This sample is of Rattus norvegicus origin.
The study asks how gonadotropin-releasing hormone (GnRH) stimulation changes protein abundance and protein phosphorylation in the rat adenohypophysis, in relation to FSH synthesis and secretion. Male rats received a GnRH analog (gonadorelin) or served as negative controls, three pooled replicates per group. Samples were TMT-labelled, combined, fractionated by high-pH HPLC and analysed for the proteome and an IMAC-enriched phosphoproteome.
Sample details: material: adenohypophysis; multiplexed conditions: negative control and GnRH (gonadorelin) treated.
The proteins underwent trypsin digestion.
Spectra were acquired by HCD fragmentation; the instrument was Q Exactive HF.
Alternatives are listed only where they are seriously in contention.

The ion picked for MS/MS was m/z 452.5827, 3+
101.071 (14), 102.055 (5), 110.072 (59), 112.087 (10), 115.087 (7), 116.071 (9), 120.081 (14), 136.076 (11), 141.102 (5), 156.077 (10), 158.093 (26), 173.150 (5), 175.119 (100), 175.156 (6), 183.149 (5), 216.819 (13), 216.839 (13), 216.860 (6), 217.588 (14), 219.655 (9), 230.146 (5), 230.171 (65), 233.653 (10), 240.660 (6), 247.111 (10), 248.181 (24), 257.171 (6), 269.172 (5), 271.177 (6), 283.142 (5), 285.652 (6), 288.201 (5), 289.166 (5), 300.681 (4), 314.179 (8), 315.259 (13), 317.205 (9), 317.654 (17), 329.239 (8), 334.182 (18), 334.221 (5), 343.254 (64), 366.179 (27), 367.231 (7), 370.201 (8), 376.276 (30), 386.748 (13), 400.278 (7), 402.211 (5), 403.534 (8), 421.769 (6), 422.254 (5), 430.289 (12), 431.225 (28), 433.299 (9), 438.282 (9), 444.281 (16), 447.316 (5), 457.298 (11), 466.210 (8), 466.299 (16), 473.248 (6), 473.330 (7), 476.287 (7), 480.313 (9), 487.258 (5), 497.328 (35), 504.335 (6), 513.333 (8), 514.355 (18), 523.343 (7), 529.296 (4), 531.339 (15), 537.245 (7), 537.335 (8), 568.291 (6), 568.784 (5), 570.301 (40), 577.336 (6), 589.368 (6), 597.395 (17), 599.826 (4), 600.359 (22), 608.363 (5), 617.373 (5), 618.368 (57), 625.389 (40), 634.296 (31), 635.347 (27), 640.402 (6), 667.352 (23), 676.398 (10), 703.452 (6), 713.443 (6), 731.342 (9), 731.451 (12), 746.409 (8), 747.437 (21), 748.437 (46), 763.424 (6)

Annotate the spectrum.
175.119 [y1] | 466.210 [y4] | 537.245 [y5] | 634.296 [y6] | 317.654 [y6++] | 366.179 [y7++] | 343.254 [b1] | 497.328 [b3] | 625.389 [b4] | 158.093 [y1-NH3] | 402.211 [y4-CH4SO] | 473.248 [y5-CH4SO] | 570.301 [y6-CH4SO] | 285.652 [y6-CH4SO++] | 667.352 [y7-CH4SO] | 334.182 [y7-CH4SO++] | 608.363 [b4-NH3] | 315.259 [a1] | 597.395 [a4] | 283.142 [int(PGQ)] | 101.071 [immonium Q] | 112.087 [immonium R-NH3] | 230.171 [tag ion]

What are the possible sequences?
(tmt)-LPGQPPASM(ox)GR - 0.99

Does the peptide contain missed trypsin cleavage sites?
Count: 0.